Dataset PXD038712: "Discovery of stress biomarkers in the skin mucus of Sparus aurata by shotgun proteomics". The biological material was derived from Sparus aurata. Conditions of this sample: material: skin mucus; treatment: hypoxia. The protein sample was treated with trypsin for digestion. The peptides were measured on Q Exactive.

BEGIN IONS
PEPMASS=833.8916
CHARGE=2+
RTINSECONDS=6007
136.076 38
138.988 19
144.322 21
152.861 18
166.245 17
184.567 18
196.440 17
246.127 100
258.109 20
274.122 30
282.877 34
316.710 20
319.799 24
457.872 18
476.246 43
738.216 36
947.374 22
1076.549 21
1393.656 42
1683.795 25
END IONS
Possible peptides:
  C(cam)ITDTMQELVNQSK (prob. 60%)
  another sequence or form (prob. 40%)
Assigned peaks: a2 246.127, int QE 258.109, b2 274.122, y4 476.246, y9 1076.549, y12 1393.656